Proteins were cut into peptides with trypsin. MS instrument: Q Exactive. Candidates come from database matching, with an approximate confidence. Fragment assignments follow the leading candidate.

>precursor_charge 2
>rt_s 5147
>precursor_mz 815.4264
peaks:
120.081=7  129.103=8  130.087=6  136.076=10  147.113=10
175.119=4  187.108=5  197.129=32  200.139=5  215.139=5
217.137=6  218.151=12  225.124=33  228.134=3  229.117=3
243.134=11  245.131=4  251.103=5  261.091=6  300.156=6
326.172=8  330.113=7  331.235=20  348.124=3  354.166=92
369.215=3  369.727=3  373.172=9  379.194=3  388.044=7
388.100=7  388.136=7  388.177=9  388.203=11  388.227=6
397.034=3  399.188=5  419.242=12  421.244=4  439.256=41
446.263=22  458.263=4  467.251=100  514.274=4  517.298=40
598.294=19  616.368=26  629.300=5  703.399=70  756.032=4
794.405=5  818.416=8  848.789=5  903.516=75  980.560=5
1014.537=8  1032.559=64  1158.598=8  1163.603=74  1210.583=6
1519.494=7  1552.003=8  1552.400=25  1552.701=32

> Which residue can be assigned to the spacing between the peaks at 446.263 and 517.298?
Difference 71.035, in line with alanine (A) (residue mass 71.037).

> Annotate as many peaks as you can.
129.103 = y1-H2O+, 130.087 = y1-NH3+, 147.113 = y1+, 187.108 = internal SV, 197.129 = a2+, 200.139 = y2-H2O+, 215.139 = internal IE-CO, 217.137 = internal IM-CO, 218.151 = y2+, 225.124 = b2+, 229.117 = internal DL, 243.134 = internal IE, 245.131 = internal IM, 261.091 = internal ME, 300.156 = internal ADL, 326.172 = a3+, 330.113 = internal MES-H2O, 331.235 = y3+, 348.124 = internal MES, 354.166 = b3+, 373.172 = internal SVAD, 439.256 = a4+, 446.263 = y4+, 467.251 = b4+, 517.298 = y5+, 598.294 = b5+, 616.368 = y6+, 703.399 = y7+, 903.516 = y9+, 1032.559 = y10+, 1163.603 = y11+

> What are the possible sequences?
(pyro)-QIEIMESISVADLAK - very strong, 99%

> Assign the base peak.
m/z 467.251 represents b4+, namely the first 4 residues (QIEI), charge 1+.

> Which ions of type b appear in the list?
b2, b3, b4 and b5.

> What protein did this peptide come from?
Translation initiation factor IF-2 (infB, A0AAE6IRQ9, Treponema phagedenis), residues 301 to 315.